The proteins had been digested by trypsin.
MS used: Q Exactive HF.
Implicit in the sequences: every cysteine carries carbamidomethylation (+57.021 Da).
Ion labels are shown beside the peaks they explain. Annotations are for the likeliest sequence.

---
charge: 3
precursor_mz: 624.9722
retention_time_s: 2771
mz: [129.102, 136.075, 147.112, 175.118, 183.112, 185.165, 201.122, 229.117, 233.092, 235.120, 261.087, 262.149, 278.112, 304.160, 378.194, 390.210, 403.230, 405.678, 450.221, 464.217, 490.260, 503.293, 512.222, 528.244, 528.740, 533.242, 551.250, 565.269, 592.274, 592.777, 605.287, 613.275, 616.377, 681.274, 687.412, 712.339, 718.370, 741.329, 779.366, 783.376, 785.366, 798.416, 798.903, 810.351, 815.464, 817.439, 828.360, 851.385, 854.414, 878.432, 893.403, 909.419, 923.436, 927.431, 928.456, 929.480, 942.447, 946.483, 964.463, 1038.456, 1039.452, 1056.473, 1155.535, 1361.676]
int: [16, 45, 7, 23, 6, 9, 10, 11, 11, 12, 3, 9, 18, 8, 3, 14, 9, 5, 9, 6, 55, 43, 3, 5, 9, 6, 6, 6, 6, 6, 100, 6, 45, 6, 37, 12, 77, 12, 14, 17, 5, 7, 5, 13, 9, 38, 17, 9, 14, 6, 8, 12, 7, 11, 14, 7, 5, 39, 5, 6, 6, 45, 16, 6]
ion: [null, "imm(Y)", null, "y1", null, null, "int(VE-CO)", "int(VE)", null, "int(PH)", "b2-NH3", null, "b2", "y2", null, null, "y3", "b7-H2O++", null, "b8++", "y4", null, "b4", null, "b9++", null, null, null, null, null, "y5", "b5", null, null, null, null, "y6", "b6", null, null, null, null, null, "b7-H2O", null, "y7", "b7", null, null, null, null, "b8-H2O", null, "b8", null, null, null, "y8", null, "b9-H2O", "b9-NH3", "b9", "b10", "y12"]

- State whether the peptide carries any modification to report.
  No, there is none to report.

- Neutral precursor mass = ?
  M = (m/z − 1.00728) × 3 = 1871.895 Da.

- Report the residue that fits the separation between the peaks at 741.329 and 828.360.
  The step is 87.031; serine (S) has residue mass 87.032 and matches it.

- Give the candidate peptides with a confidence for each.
  - YNPHTQSVEVLDSVER - 0.99

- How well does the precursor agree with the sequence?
  By calculation the m/z is 624.9744, which means an error of -3.5 ppm.

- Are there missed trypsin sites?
  There are none.

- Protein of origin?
  Biopterin-dependent aromatic amino acid hydroxylase family profile domain-containing protein (A0A7M7H311), residues 527 to 542; number of other genes with the same peptide: 1.